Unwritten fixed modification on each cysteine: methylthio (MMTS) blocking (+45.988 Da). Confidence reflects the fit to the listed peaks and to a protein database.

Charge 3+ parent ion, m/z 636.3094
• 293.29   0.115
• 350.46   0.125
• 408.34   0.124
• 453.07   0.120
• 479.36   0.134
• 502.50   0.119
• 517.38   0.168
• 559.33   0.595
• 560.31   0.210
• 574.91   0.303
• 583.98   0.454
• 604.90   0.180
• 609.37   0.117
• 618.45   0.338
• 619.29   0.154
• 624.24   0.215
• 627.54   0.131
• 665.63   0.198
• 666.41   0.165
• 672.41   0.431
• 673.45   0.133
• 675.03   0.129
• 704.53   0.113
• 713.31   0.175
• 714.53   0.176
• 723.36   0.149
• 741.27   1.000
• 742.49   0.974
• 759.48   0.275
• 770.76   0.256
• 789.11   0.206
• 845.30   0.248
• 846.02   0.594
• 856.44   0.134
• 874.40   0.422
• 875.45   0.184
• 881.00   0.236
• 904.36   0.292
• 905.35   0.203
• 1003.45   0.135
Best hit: YWEYVYEDSLDLIAK (0.99)
Mods: none
Molecular formula: C91H127N17O28
Calculated monoisotopic mass: 1905.9036 Da
Explained intensity: 66%
Protein match: Citrate synthase (BEMITA_LOCUS7857, A0A7S5HG23)
Precursor neutral mass: 1905.906 Da
Residues whose order the peaks leave open: Y1-V5, D11-L12
Assignments: 502.50 -> y9++; 517.38 -> b7++; 559.33 -> y5; 560.31 -> y5 M+1; 574.91 -> b8++; 583.98 -> y10++; 609.37 -> b9-H2O++; 618.45 -> b9++; 624.24 -> b4-H2O; 672.41 -> y6; 673.45 -> y6 M+1; 675.03 -> b10++; 713.31 -> a5; 723.36 -> b11-H2O++ or b5-H2O; 741.27 -> b5; 759.48 -> y7; 789.11 -> b12++; 845.30 -> b13++; 856.44 -> y8-H2O; 874.40 -> y8; 875.45 -> y8 M+1; 881.00 -> b14++; 904.36 -> b6; 905.35 -> b6 M+1; 1003.45 -> y9

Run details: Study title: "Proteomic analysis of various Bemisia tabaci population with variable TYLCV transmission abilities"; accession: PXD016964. The analysed material came from Bemisia tabaci. Experimental condition: material: whole adult insects; medium: cotton seedlings. The proteins had been digested by trypsin. The measurements were made on LTQ Orbitrap Velos. Fragment masses are of low resolution, good to about 0.5 m/z.